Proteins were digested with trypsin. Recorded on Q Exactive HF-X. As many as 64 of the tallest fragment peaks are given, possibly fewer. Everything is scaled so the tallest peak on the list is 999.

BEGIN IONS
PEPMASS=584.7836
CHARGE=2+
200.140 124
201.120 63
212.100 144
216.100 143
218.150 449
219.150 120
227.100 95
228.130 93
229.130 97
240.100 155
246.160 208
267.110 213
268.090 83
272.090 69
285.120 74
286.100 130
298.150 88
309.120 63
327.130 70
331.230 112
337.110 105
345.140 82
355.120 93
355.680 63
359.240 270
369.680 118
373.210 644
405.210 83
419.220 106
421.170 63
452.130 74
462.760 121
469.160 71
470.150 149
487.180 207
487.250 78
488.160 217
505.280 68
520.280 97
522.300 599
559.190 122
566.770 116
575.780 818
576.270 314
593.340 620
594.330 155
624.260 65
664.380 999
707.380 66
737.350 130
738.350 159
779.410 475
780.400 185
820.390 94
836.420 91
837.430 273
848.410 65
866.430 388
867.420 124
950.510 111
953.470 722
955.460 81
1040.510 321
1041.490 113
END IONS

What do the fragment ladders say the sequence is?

The precursor has m/z 584.7836 and charge 2+, which gives a neutral mass of 1167.553 Da.

y ladder, read from the C-terminal end, beginning with water plus a proton (19.018):
y2 246.160: +227.142 = a gap, perhaps A + R, or L/I + N, or Q + V
y3 359.240: +113.080 = L/I
y4 522.300: +163.060 = Y
y5 593.340: +71.040 = A
y6 664.380: +71.040 = A
y7 779.410: +115.030 = D
y8 866.430: +87.020 = S
y9 953.470: +87.040 = S
y10 1040.510: +87.040 = S
Beyond the last y ion, up to the whole peptide (MH+): 128.05 = Q

Result: QSSSDAAYL<227.142>, incomplete where a mass is shown. L stands for leucine or isoleucine, which have the same mass.

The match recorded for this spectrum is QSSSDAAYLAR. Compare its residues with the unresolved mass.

AR weighs 227.138, for the gap of 227.142.
Whole peptide: calculated 1167.552 Da, measured 1167.553.

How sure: 0.99
Assigned peaks: 216.100 is b(2)+ | 229.130 is y(2)-NH3+ | 246.160 is y(2)+ | 285.120 is b(3)-H2O+ | 286.100 is b(3)-NH3+ | 345.140 is internal SDAA | 359.240 is y(3)+ | 421.170 is internal DAAY | 487.180 is b(5)-H2O+ | 488.160 is b(5)-NH3+ | 505.280 is y(4)-NH3+ | 522.300 is y(4)+ | 559.190 is b(6)-NH3+ | 575.780 is precursor-H2O++ | 576.270 is precursor-NH3++ | 593.340 is y(5)+ | 664.380 is y(6)+ | 779.410 is y(7)+ | 848.410 is y(8)-H2O+ | 866.430 is y(8)+ | 953.470 is y(9)+ | 1040.510 is y(10)+